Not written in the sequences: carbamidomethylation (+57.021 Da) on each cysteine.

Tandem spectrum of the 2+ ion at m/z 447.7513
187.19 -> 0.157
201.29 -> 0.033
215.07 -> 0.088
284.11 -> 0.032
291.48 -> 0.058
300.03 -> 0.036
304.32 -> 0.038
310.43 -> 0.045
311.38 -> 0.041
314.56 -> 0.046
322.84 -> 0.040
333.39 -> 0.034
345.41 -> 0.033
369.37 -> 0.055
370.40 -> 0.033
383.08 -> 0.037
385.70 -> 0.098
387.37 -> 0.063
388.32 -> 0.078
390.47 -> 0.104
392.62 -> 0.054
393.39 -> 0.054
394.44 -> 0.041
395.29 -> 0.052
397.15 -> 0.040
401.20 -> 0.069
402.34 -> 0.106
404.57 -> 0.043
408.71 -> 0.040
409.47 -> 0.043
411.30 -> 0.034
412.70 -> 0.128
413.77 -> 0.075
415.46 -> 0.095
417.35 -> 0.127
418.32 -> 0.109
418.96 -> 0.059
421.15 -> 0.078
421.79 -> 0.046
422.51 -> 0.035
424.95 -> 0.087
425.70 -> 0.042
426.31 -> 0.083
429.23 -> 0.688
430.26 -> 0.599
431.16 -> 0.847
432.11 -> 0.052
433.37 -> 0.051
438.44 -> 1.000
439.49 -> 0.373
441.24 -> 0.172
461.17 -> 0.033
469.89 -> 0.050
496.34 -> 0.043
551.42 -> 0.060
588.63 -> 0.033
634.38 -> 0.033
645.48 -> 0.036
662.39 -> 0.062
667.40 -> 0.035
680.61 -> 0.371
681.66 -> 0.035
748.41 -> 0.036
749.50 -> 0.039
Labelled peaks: 187.19 = a2+, 215.07 = b2+, 438.44 = prec-H2O++, 551.42 = y4+, 662.39 = y5-H2O+, 680.61 = y5+, 681.66 = y5+ isotope, 748.41 = b6+
Ranked matches:
1. TIEKFEK, 40%
2. TIEIM[+15.9949]KK[+15.9949], 15%
Observed mass: 893.488 Da

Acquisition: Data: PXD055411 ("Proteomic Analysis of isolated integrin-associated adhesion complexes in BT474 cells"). Species: Homo sapiens. Recorded for this sample: strain: BT474; material: isolated integrin-associated adhesion complexes. The spectra were recorded on LTQ FT. Fragment m/z values are accurate only to about 0.5.